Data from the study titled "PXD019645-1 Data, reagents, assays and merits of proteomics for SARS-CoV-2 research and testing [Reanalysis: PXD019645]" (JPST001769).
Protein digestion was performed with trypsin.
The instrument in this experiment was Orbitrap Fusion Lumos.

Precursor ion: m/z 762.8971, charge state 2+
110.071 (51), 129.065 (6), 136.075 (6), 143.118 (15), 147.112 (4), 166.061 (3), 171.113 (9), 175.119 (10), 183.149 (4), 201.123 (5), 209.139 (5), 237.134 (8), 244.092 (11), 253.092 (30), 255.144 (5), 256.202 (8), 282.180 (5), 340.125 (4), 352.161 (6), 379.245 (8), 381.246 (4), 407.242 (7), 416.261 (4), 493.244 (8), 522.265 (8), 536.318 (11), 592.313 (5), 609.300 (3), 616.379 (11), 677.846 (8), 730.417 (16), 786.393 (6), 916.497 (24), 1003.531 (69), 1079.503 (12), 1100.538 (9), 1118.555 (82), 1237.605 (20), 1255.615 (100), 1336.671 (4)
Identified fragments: 175.119: y1; 416.261: y3; 616.379: y5; 730.417: y6; 916.497: y7; 1003.531: y8; 1118.555: y9; 1255.615: y10; 677.846: y11^2; 171.113: b2; 407.242: b4; 522.265: b5; 609.300: b6; 1237.605: b11; 1100.538: y9-H2O; 1336.671: y11-H2O; 143.118: a2; 379.245: a4; 201.123: internal-SL; 209.139: internal-VH-CO; 237.134: internal-VH; 253.092: internal-HD; 340.125: internal-HDS; 352.161: internal-VHD; 110.071: H immonium
Putative peptide: GLVHDSWNSLQLR
P(correct): 99%
Precursor error: -3.2 ppm | Matched intensity: 84% | Backbone bonds with an ion: 10 of 12 | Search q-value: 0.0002 | Precursor neutral mass: 1523.780 Da